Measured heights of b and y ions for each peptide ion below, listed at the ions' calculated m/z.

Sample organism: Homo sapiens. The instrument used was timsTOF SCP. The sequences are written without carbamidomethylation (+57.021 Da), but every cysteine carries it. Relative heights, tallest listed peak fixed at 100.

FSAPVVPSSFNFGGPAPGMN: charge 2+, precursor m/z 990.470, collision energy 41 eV
[
[306.145 68.36] b3
[418.175 100.00] y4
[489.213 57.57] y5
[502.266 55.42] b5
[586.265 42.46] y6
[601.334 57.57] b6
[643.287 54.69] y7
[847.377 56.84] y9
[872.451 60.45] b9
[1280.631 38.84] b12
[1394.674 7.20] b14
]

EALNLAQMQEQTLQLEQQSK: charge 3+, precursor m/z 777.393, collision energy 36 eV
[
[234.145 34.91] y2
[314.171 61.38] b3
[362.203 47.09] y3
[428.214 53.42] b4
[430.727 82.52] y7 2+
[487.269 72.51] y8 2+
[490.262 87.30] y4
[541.298 72.51] b5
[612.335 81.49] b6
[619.305 91.02] y5
[730.373 69.82] y12 2+
[732.389 100.00] y6
[740.394 21.69] b7
[795.893 57.67] y13 2+
[859.923 23.28] y14 2+
[860.447 28.05] y7
[871.434 71.97] b8
[973.531 84.67] y8
[999.493 47.61] b9
[1074.579 59.28] y9
[1101.065 70.90] y19 2+
[1128.535 33.33] b10
[1202.638 25.39] y10
[1331.680 14.82] y11
]

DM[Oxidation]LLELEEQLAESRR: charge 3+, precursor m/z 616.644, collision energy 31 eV
[
[263.070 100.00] b2
[376.154 72.07] b3
[618.332 71.19] y5
[680.347 46.85] y11 2+
[736.889 8.11] y12 2+
[793.431 75.68] y13 2+
]